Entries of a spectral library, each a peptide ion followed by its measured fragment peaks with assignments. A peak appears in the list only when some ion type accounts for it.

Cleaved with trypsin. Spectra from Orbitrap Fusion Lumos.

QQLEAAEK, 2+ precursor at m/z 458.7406
101.071	15	a1
102.055	29	E immonium
129.102	51	y1-H2O
130.086	43	y1-NH3
143.081	7	int(AA)
147.113	71	y1
201.087	19	int(EA)
215.138	9	int(LE-CO)
239.113	42	b2-H2O
240.097	76	b2-NH3
243.133	25	int(LE)
258.144	55	y2-H2O
276.155	38	y2
314.170	20	int(LEA)
347.192	48	y3
352.198	16	b3-H2O
353.181	20	b3-NH3
385.705	6	y7-H2O²⁺
401.167	7	int(EAAE)
418.229	100	y4
481.237	32	b4-H2O
529.257	71	y5-H2O
547.271	80	y5
552.276	59	b5-H2O
623.315	65	b6-H2O
642.339	6	y6-H2O
660.355	94	y6
752.357	33	b7-H2O
771.387	16	y7-NH3
788.419	6	y7
Probability: 99%

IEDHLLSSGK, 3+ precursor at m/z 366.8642
102.055	8	E immonium
110.071	86	H immonium
129.102	84	y1-H2O
130.086	43	y1-NH3
147.113	46	y1
186.123	25	y2-H2O
187.107	8	y2-NH3
199.180	9	int(LL-CO)
204.134	84	y2
215.139	13	a2
223.155	14	int(HL-CO)
225.098	16	int(DH-CO)
227.175	5	int(LL)
251.150	18	int(HL)
253.093	42	int(DH)
273.153	7	y3-H2O
291.166	53	y3
360.188	8	y4-H2O
364.124	100	int(EDH-H2O)
364.234	5	int(HLL)
378.198	81	y4
382.135	69	int(EDH)
428.729	6	y8²⁺
467.223	29	a4
473.269	6	y5-H2O
477.208	51	b4-H2O
491.282	80	y5
495.218	46	b4
580.306	6	a5
586.350	4	y6-H2O
590.294	18	b5-H2O
604.366	65	y6
608.305	18	b5
741.423	53	y7
967.483	40	y9-H2O
Probability: 99%